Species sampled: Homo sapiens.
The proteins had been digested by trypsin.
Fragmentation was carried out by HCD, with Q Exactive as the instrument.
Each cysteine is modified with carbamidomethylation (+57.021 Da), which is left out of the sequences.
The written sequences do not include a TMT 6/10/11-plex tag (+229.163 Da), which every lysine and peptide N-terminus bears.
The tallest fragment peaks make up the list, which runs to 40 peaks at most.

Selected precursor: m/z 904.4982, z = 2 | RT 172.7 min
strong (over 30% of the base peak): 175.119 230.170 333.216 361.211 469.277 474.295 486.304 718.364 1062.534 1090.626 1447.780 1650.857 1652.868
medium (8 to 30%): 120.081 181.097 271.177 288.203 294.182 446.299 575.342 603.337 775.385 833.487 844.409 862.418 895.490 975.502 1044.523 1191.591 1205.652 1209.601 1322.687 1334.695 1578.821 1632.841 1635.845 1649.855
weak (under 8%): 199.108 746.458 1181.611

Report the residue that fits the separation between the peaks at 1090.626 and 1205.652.
Taking the difference yields 115.026, in agreement with asparagine (N) with deamidation, residue mass 115.027.

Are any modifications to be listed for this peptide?
Yes. Present: deamidation on N4.

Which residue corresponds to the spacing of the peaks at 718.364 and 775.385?
Spacing 57.021 -> glycine (G), residue mass 57.021.

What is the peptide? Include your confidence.
MIEN(+0.98)GSLSFLPTLR
Estimated probability: 0.99

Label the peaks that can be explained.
{"y1": 175.119, "y2": 288.203, "y4": 486.304, "y6": 746.458, "y7": 833.487, "y10": 1090.626, "y11": 1205.652, "y12": 1334.695, "y13": 1447.780, "b1": 361.211, "b2": 474.295, "b3": 603.337, "b4": 718.364, "b5": 775.385, "b6": 862.418, "b7": 975.502, "b8": 1062.534, "b9": 1209.601, "b10": 1322.687, "y2-NH3": 271.177, "y4-NH3": 469.277, "b6-H2O": 844.409, "b8-H2O": 1044.523, "b9-H2O": 1191.591, "a1": 333.216, "a2": 446.299, "a3": 575.342, "a9": 1181.611, "parent-H2O^2": 895.490, "internal-PT-H2O": 181.097, "internal-PT": 199.108, "imm. F": 120.081, "cleaved tag": 230.170}

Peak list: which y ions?
y1, y2, y4, y6, y7, y10, y11, y12 and y13.

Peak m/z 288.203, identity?
m/z 288.203 is labelled y2, which refers to the last 2 residues (LR), charge 1+.

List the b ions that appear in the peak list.
b1, b2, b3, b4, b5, b6, b7, b8, b9 and b10.

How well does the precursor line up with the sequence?
Theoretical m/z 904.4949; mass error +3.6 ppm.